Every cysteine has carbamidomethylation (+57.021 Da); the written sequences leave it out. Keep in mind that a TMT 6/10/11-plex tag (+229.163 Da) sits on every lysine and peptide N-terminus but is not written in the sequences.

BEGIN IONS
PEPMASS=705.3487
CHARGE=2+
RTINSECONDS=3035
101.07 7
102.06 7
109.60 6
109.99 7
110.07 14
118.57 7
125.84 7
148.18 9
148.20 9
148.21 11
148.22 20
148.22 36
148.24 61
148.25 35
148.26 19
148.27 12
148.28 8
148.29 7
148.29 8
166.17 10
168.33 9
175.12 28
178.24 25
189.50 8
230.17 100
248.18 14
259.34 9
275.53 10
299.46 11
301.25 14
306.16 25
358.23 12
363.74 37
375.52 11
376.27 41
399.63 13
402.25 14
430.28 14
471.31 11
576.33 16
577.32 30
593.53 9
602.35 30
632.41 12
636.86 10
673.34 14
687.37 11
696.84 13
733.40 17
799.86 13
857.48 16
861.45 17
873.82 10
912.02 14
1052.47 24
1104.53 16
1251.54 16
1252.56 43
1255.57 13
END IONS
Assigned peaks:
m/z 230.17: cleaved tag
m/z 602.35: b3+
m/z 175.12: y1+
m/z 306.16: y2+
m/z 1052.47: y8+
m/z 861.45: b5+
m/z 733.40: b4+
m/z 1104.53: b7+
m/z 696.84: p-NH3++
m/z 358.23: b1+
m/z 471.31: b2+
m/z 102.06: immonium E
m/z 101.07: immonium Q
Proposed sequence: QLMMQNEMR
ID confidence: firm, 99%
Close rivals: none
Mods: only the fixed ones
Chemical formula: C54[13C]4H101N16[15N]O17S3
Calculated mass: 1408.6828 Da
Precursor mass error: +0.0 ppm
Matched intensity: 29%
Bonds covered: 7 of 8
Source protein: Plasminogen receptor with a C-terminal lysine (PLGRKT, A0ABI7WPC7)
Residues: 31-39
Measured neutral mass: 1408.683 Da

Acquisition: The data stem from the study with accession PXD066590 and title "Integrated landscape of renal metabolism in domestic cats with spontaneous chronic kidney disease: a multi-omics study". The sample under study is from Felis catus. The proteins underwent trypsin digestion. Instrument used: Orbitrap Fusion Lumos.